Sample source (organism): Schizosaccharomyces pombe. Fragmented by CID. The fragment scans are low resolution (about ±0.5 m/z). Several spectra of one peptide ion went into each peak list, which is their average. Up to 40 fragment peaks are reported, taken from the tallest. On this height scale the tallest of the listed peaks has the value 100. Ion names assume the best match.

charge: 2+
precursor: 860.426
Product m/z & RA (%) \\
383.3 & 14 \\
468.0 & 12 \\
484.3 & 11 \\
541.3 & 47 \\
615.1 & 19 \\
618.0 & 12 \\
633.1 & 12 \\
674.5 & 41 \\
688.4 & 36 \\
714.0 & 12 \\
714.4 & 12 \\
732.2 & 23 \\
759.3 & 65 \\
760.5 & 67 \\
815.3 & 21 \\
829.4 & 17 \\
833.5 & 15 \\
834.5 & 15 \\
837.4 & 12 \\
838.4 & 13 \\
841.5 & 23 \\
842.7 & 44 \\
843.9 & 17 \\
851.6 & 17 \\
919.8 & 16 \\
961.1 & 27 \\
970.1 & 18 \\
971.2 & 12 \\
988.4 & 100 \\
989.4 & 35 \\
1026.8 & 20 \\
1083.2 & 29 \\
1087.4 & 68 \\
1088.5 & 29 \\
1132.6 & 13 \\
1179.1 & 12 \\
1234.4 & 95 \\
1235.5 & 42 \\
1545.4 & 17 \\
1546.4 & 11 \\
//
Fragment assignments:
y3+ 383.3
b5-H2O+ 468.0
y4+ 484.3
y5+ 541.3
b6-H2O+ 615.1
y11++ 618.0
b6+ 633.1
y12++ 674.5
y6+ 688.4
b7-H2O+ 714.4
b7+ 732.2
y7+ 759.3
y14++ 760.5
b8-NH3+ 829.4
precursor-H2O++ 851.6
b9+ 961.1
y9+ 988.4
y9+ isotope 989.4
y10+ 1087.4
y10+ isotope 1088.5
y11+ 1234.4
y11+ isotope 1235.5
b15+ 1545.4
b15+ isotope 1546.4
Interpretation: SLGDIFVNDAFGTAHR (near certain, 99%)
Modified residues: none
Formula: C76H114N22O24
Calculated monoisotopic mass: 1718.8376 Da
From protein: Phosphoglycerate kinase (pgk1, O60101)
Protein positions: 154-169
Organism: Schizosaccharomyces pombe
Order not fixed by the main ion series: S1-L2, G3-D4, N8-D9, A14-H15